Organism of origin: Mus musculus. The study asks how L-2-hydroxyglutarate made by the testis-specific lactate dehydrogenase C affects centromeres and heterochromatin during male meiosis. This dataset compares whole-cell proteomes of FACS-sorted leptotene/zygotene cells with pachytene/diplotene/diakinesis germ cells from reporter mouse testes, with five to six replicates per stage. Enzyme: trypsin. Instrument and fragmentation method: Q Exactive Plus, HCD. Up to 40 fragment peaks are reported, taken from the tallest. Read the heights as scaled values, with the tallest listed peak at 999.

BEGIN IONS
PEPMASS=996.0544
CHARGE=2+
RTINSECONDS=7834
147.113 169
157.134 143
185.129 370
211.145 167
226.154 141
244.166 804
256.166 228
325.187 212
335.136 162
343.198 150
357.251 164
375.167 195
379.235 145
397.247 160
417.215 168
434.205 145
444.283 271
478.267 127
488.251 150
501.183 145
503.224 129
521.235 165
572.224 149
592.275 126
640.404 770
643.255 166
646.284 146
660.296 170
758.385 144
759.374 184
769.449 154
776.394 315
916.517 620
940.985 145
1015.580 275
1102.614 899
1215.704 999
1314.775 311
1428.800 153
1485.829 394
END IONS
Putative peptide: IAASYGNVISVFEPVSLPK
ID confidence: very high
Chemical formula: C93H147N21O27 | Calculated mass: 1990.0775 Da | Error: +8.4 ppm | Matched intensity: 83% | Backbone bonds with an ion: 16 of 18 | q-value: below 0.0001 | Taxon: Mus musculus | Order not shown by the fragments: I1-A2, P14-V15
Assignments: 1215.70 [y11], 1102.61 [y10], 244.17 [y2], 640.40 [y6], 916.52 [y8], 1485.83 [y14], 185.13 [b2], 776.39 [b8], 1314.78 [y12], 1015.58 [y9], 444.28 [y4], 256.17 [b3], 325.19 [b4-H2O], 759.37 [b8-NH3], 660.30 [b7-NH3], 147.11 [y1], 211.15 [LP internal], 357.25 [y3], 335.14 [YGN internal], 397.25 [PVSL internal], 769.45 [y7], 1428.80 [y13], 343.20 [b4], 488.25 [b5-H2O], 434.21 [YGNV internal], 758.39 [b8-H2O], 157.13 [a2], 226.15 [y2-H2O]